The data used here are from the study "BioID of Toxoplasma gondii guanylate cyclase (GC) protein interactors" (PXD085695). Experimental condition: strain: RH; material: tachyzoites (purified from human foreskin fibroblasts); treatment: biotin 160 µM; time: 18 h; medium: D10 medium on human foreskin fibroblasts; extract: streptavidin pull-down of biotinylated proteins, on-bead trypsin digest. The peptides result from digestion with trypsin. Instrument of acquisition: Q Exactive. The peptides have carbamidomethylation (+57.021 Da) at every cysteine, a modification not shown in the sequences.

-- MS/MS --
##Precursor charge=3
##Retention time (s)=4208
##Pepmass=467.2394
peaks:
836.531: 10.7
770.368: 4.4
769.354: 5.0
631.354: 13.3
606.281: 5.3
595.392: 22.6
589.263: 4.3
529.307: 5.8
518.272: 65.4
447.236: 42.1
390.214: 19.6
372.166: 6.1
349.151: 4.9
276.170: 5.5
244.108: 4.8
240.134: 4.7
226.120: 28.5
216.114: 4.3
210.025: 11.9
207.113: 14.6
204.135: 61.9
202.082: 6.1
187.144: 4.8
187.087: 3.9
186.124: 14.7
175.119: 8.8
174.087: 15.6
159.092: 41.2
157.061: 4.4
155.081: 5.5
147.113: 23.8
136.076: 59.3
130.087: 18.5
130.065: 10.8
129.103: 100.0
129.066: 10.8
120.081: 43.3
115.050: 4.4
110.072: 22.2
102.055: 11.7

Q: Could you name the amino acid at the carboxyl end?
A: Lysine, written K.

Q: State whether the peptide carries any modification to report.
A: No, nothing to report.

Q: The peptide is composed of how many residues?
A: Its length is 12 residues.

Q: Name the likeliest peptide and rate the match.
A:
#1 NSFKEYLAGWGK (0.99)

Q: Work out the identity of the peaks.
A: 129.103 (y_1-H2O), 518.272 (y_5), 204.135 (y_2), 136.076 (imm Y), 120.081 (imm F), 447.236 (y_4), 159.092 (imm W), 147.113 (y_1), 390.214 (y_3), 130.087 (y_1-NH3), 174.087 (a_2), 186.124 (y_2-H2O), 631.354 (y_6), 102.055 (imm E), 129.066 (AG internal), 372.166 (AGWG internal), 202.082 (b_2), 276.170 (FK internal), 769.354 (b_6), 349.151 (b_3), 244.108 (GW internal), 589.263 (b_5-NH3), 216.114 (GW-CO internal)

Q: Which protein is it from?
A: Acetyl-CoA carboxylase ACC1 (TGVEG_221320, B9QH60), residues 2252 to 2263; it is shared, with other genes numbering 1.

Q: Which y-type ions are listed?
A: y1, y2, y3, y4, y5 and y6.

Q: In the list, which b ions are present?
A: b2, b3 and b6.